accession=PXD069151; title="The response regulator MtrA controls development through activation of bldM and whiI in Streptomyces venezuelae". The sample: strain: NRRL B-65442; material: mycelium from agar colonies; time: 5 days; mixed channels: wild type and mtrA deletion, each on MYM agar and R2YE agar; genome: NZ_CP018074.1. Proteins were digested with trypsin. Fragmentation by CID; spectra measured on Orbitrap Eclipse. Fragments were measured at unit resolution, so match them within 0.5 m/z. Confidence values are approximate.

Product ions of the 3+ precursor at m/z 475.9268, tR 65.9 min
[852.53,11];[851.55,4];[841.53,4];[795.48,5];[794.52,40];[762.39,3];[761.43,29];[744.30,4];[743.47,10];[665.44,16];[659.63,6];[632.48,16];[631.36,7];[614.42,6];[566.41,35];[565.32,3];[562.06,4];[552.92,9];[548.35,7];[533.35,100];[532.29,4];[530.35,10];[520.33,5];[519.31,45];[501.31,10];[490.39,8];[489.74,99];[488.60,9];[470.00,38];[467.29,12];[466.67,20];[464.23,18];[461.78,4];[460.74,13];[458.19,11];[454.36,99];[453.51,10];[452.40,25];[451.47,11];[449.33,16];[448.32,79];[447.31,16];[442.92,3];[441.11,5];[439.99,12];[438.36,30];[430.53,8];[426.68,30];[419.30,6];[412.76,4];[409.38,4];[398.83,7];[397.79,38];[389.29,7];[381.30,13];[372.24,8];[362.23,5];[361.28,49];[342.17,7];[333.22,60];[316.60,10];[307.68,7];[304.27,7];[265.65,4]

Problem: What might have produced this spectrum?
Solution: [+304.2071]-NFVELASGER
Match confidence: high
Close rivals: none close

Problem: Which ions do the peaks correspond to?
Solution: 533.35: b7++, 454.36: b5++, 489.74: b6++, 448.32: y4, 361.28: y3, 519.31: y5, 794.52: b4, 470.00: p-H2O+++, 566.41: b2, 761.43: y7, 632.48: y6, 449.33: y4 iso1, 665.44: b3, 381.30: y7++, 743.47: y7-H2O, 501.31: y5-H2O, 316.60: y6++, 552.92: b8-H2O++, 372.24: y7-H2O++, 548.35: b2-H2O, 304.27: y2, 614.42: y6-H2O, 419.30: b1, 795.48: b4 iso1, 362.23: y3 iso1, 520.33: y5 iso1, 562.06: b8++, 744.30: y7-H2O iso1, 762.39: y7 iso1

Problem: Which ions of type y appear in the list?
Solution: y2, y3, y4, y5, y6 and y7.

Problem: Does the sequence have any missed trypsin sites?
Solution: No missed sites.

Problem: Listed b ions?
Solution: b1, b2, b3, b4, b5, b6, b7 and b8.

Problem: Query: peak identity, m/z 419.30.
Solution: Assignment for m/z 419.30: b1, i.e. the first residue (N), charge 1+.